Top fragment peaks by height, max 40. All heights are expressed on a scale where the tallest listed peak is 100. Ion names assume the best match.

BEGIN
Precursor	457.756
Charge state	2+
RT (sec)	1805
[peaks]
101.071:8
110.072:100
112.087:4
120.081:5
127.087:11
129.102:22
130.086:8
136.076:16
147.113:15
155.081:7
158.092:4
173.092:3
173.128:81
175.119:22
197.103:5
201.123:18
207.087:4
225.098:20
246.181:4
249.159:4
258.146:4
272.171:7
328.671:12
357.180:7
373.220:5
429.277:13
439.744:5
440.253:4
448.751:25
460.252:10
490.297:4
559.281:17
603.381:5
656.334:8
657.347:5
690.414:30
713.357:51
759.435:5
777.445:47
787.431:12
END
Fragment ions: 175.119 -> y1 +R, 490.297 -> y4 +ITT, 603.381 -> y5 +L, 690.414 -> y6 +S, 777.445 -> y7 +S, 225.098 -> b2 +HS, 158.092 -> y1-NH3, 759.435 -> y7-H2O, 207.087 -> b2-H2O, 197.103 -> a2, 448.751 -> prec-H2O++, 173.128 -> int. SL-CO, 201.123 -> int. SL, 110.072 -> immonium H, 112.087 -> immonium R-NH3
Best match: HSSLITTR, 99%
Elemental formula: C38H67N13O13
Backbone bonds with an ion: 5 of 7
Observed mass: 913.497 Da
Residues whose order the peaks leave open: I5-T7

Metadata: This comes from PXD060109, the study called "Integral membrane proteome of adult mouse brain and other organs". The biological source of the sample is Mus musculus. The proteins underwent trypsin digestion.